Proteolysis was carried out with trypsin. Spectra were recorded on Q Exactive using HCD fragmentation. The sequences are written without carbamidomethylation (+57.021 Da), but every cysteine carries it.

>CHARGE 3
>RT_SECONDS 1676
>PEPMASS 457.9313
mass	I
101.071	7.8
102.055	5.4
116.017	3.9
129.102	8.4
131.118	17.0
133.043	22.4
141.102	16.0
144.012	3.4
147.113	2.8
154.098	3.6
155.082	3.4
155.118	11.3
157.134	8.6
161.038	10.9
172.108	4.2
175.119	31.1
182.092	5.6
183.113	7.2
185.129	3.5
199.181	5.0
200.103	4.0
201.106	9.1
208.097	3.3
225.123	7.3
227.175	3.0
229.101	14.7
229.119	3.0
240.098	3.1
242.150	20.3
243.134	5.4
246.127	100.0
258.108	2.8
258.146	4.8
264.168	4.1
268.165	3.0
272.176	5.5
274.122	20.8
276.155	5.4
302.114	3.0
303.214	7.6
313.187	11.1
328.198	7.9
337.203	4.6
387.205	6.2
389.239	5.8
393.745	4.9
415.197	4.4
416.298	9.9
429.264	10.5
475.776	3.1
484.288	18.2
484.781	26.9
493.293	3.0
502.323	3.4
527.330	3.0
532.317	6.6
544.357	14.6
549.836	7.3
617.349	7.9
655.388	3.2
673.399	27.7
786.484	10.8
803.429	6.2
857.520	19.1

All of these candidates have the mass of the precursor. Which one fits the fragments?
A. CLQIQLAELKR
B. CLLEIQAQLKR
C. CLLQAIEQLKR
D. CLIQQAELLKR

C, CLLQAIEQLKR. The number of matched b and y ions is 7 for A, 8 for B, 14 for C and 9 for D.

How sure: very high
Assignments:
- 101.071: imm. Q
- 102.055: imm. E
- 133.043: a1
- 157.134: internal AI-28
- 172.108: internal QA-28
- 175.119: y1
- 185.129: internal AI
- 199.181: internal LL-28
- 200.103: internal QA
- 225.123: internal IE-18
- 227.175: internal LL
- 240.098: internal EQ-18
- 242.150: internal LQ
- 243.134: internal IE
- 246.127: a2
- 258.108: internal EQ
- 264.168: y4-17(2+)
- 274.122: b2
- 303.214: y2
- 313.187: internal LQA
- 328.198: y5-18(2+)
- 337.203: y5(2+)
- 387.205: b3
- 393.745: y6(2+)
- 416.298: y3
- 429.264: y7(2+)
- 484.288: y8-18(2+)
- 484.781: y8-17(2+)
- 493.293: y8(2+)
- 527.330: y4-17
- 544.357: y4
- 549.836: y9(2+)
- 655.388: y5-18
- 673.399: y5
- 786.484: y6
- 857.520: y7